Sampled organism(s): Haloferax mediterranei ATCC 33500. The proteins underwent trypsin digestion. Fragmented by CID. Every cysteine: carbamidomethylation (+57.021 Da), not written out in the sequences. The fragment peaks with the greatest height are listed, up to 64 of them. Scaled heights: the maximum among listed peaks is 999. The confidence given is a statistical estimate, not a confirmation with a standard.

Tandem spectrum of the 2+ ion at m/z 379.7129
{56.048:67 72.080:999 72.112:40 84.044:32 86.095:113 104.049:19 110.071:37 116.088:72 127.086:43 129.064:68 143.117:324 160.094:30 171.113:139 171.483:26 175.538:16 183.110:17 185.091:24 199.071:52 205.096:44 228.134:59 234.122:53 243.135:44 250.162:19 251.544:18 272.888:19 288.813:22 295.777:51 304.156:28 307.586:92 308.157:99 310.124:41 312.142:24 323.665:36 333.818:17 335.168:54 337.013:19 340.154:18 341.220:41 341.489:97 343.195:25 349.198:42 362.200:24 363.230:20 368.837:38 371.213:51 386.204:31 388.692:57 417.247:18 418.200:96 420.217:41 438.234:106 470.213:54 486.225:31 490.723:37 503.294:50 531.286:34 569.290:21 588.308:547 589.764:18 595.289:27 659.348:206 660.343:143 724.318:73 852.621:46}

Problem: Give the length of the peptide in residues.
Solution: A total of 7 residues.

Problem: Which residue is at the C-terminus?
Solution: Arginine, written R.

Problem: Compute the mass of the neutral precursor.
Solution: That works out to 757.411 Da: (m/z − 1.00728) × 2.

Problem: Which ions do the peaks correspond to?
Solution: y3 at 418.200, y4 at 531.286, y5 at 588.308, y6 at 659.348, b2 at 171.113, b3 at 228.134, b4 at 341.220, a2 at 143.117, internal AG at 129.064, internal LE at 243.135, imm V at 72.080, imm E-H2O at 84.044, imm L/I at 86.095

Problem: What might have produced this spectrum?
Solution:
* VAGLENR [highly likely, 85%]

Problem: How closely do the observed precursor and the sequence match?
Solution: Against the calculated m/z of 379.7114, the error is +3.9 ppm.

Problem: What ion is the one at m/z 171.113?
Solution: mz=171.113; ion=b2; description=the first 2 residues (VA), charge 1+